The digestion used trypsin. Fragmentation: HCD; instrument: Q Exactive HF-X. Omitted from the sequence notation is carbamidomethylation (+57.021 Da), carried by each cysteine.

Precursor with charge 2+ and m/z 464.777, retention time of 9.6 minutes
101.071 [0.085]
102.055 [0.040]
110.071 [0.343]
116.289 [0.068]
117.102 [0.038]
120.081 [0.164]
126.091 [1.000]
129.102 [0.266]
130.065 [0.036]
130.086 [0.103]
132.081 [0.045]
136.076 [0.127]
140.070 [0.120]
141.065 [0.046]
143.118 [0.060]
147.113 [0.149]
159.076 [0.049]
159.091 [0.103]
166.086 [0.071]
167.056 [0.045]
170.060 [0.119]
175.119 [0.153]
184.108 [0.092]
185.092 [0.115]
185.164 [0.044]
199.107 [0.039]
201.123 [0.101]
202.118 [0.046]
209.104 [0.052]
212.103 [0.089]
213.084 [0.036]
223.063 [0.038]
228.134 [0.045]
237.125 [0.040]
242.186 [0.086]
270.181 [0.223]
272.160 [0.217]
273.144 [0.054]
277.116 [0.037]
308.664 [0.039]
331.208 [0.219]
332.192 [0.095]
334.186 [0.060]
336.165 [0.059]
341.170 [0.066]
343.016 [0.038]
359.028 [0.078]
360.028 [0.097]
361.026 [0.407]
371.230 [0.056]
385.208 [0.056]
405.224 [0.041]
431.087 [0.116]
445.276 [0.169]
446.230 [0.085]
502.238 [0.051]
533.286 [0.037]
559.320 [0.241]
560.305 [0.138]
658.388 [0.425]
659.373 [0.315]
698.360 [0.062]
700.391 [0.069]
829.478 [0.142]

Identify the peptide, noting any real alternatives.
VK[+42.0106]VDLGQK
Assignment confidence: 99%
Runners-up: none found

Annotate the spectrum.
101.071 -> imm. Q | 126.091 -> imm. K(ac)-17 | 129.102 -> y1-18 | 130.086 -> y1-17 | 143.118 -> imm. K(ac) | 147.113 -> y1 | 242.186 -> a2 | 270.181 -> b2 | 332.192 -> y3 | 445.276 -> y4 | 560.305 -> y5 | 659.373 -> y6 | 829.478 -> y7

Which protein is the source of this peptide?
ParB (parB, Q9RFM2), residues 316 to 323 (not unique: other genes encoding it, 2).

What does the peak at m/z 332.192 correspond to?
It is y3 at m/z 332.192: the last 3 residues (GQK), charge 1+.

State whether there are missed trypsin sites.
None.

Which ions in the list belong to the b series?
b2.